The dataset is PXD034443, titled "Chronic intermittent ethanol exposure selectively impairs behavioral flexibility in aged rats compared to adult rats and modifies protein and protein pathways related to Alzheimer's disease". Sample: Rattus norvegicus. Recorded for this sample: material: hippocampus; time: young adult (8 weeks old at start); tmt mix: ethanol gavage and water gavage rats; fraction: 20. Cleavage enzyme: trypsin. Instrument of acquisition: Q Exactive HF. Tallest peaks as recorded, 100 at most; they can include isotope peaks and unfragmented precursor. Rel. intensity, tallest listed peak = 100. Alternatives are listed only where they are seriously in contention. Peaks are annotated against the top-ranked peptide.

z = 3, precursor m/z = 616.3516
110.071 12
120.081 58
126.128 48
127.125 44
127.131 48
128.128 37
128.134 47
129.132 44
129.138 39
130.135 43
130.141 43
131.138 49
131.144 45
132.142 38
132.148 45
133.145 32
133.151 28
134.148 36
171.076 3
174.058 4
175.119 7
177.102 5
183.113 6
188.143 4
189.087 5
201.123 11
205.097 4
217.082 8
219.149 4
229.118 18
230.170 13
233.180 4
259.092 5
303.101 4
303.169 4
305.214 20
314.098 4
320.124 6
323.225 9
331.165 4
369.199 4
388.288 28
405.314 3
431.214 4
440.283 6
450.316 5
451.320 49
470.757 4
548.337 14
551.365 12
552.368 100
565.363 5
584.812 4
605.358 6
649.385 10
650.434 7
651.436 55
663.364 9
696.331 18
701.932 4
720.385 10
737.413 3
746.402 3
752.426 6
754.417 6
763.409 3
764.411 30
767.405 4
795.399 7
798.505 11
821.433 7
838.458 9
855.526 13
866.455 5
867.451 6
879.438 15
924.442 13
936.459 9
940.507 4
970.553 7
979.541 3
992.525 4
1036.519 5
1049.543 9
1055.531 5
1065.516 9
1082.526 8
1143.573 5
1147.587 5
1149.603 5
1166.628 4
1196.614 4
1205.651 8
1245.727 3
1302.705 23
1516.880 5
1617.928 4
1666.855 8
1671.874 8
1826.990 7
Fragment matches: 451.320 -> y1 +K[TMTpro], 552.368 -> y2 +T, 651.436 -> y3 +V, 798.505 -> y4 +F, 855.526 -> y5 +G, 970.553 -> y6 +D, 701.932 -> y7 2+ +K[TMTpro], 229.118 -> b2 +ID, 992.525 -> b6, 1049.543 -> b7 +G, 1196.614 -> b8 +F, 201.123 -> a2, 320.124 -> internal-DGF, 605.358 -> internal-K[TMTpro]DG, 649.385 -> internal-TDK[TMTpro], 663.364 -> internal-DK[TMTpro]D, 720.385 -> internal-DK[TMTpro]DG, 752.426 -> internal-K[TMTpro]DGF, 764.411 -> internal-DTDK[TMTpro], 120.081 -> imm(F), 305.214 -> tag ion, 126.128 -> tag reporter, 127.125 -> tag reporter, 127.131 -> tag reporter, 128.128 -> tag reporter, 128.134 -> tag reporter, 129.132 -> tag reporter, 129.138 -> tag reporter, 130.135 -> tag reporter, 130.141 -> tag reporter, 131.138 -> tag reporter, 131.144 -> tag reporter, 132.142 -> tag reporter, 132.148 -> tag reporter, 133.145 -> tag reporter, 133.151 -> tag reporter, 134.148 -> tag reporter
Top hit: IDTDK[TMTpro]DGFVTK[TMTpro] (high)
Mods: a TMTpro tag on K5 and a TMTpro tag on K11; Formula: C70[13C]14H137N15[15N]4O26; Calculated mass: 1846.0333 Da; Error: -0.2 ppm; Bonds covered: 8 of 10; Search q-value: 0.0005; Source protein: Calumenin (Calu, A6IEC6); Protein positions: 80-90; Taxon: Rattus norvegicus; Observed mass: 1846.033 Da